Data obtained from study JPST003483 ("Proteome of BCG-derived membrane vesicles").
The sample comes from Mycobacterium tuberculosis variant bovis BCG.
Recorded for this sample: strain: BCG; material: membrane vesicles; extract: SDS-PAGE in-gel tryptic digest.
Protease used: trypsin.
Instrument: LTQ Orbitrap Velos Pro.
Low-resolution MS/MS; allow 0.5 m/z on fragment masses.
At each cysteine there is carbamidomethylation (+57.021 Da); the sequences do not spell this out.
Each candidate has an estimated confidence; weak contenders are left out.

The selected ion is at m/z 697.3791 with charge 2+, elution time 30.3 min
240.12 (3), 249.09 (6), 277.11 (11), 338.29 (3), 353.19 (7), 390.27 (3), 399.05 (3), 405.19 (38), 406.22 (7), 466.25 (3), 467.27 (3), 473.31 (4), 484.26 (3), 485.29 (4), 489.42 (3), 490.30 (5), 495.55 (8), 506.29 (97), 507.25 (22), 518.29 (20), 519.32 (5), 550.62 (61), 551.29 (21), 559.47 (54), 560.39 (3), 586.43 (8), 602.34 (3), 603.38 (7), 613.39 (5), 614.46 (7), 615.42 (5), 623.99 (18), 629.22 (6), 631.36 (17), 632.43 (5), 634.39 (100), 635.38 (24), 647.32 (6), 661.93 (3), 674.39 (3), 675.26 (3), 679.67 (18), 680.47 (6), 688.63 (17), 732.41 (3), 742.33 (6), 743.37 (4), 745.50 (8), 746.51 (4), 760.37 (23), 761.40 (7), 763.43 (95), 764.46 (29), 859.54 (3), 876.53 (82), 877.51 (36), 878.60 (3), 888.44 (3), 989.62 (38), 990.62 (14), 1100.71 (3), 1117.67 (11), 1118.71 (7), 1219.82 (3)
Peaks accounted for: 506.29 y4, 634.39 y5 +K, 763.43 y6 +E, 876.53 y7 +L, 989.62 y8 +L, 1117.67 y9 +Q, 559.47 y9^2, 623.99 y10^2 +E, 277.11 b2 +FE, 405.19 b3 +Q, 518.29 b4 +L, 631.36 b5 +L, 760.37 b6 +E, 888.44 b7 +K, 745.50 y6-H2O, 859.54 y7-NH3, 1100.71 y9-NH3, 613.39 b5-H2O, 742.33 b6-H2O, 249.09 a2, 490.30 a4, 603.38 a5, 732.41 a6, 688.63 prec-H2O^2, 406.22 b3 iso1, 507.25 y4 iso1, 519.32 b4 iso1, 632.43 b5 iso1, 635.38 y5 iso1, 746.51 y6-H2O iso1, 761.40 b6 iso1, 764.46 y6 iso1, 877.51 y7 iso1, 990.62 y8 iso1, 1118.71 y9 iso1
Possible peptides:
#1 FEQLLEKPFSR: 0.99
Mods: none
Molecular formula: C65H100N16O18
Bond coverage: 7 of 10
Protein match: Protein DipZ (dipZ, P9WG63)
Position in protein: 227-237
Taxon: Mycobacterium tuberculosis
Order not shown by the fragments: P8-R11